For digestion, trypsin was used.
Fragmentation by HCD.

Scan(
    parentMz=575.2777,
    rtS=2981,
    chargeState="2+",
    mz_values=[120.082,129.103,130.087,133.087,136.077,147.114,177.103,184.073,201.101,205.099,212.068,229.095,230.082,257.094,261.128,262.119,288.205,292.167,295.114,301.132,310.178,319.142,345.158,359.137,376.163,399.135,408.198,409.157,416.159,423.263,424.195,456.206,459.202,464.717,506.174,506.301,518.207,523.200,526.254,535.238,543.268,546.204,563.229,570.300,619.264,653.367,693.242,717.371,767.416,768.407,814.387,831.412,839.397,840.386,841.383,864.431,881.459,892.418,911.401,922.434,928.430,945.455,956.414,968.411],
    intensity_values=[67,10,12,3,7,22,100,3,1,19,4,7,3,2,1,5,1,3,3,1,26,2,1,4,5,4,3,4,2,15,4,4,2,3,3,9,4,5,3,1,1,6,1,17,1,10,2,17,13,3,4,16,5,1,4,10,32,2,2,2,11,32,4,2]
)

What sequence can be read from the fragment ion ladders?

In neutral form, the 2+ precursor at m/z 575.2777 has a mass of 1148.541 Da.

From the C-terminus, the y series, with water plus one proton (19.018) as its origin:
y1 147.114: +128.096 = K
y2 310.178: +163.064 = Y
y3 423.263: +113.085 = L/I
y4 570.300: +147.037 = M(+15.99)
y5 717.371: +147.071 = F
y6 831.412: +114.041 = N
y7 945.455: +114.043 = N
Gap from the last y ion to MH+: 204.09 = perhaps F + G (order unknown)

The b series is read from the N-terminus and starts from a proton (1.007):
b2 205.099: +204.092 = perhaps F + G (order unknown)
b3 319.142: +114.043 = N

These steps get as far as {204.092}NNFM[+15.9949]LYK, leaving the gaps open. Leu and Ile weigh the same, so both are written L.

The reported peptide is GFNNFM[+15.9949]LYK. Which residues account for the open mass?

204.092 Da is GF, whose residues add up to 204.090.
Calculated mass 1148.532 Da; observed 1148.541 Da.

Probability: 0.99
Fragment matches: {"imm F": 120.082, "y1-H2O": 129.103, "y1-NH3": 130.087, "imm Y": 136.077, "y1": 147.114, "a2": 177.103, "internal NN-CO": 201.101, "b2": 205.099, "internal NN": 229.095, "internal M[+15.9949]L": 261.128, "internal FN": 262.119, "y2-H2O": 292.167, "internal FM[+15.9949]": 295.114, "b3-H2O": 301.132, "y2": 310.178, "b3": 319.142, "internal FNN": 376.163, "internal FM[+15.9949]L": 408.198, "internal NFM[+15.9949]": 409.157, "b4-NH3": 416.159, "y3": 423.263, "internal M[+15.9949]LY": 424.195, "y7-NH3++": 464.717, "y4-CH4SO": 506.301, "internal NNFM[+15.9949]": 523.200, "b5-NH3": 563.229, "y4": 570.300, "y5-CH4SO": 653.367, "y5": 717.371, "y6-CH4SO": 767.416, "y6-NH3": 814.387, "y6": 831.412, "y7-CH4SO": 881.459, "y7-NH3": 928.430, "y7": 945.455}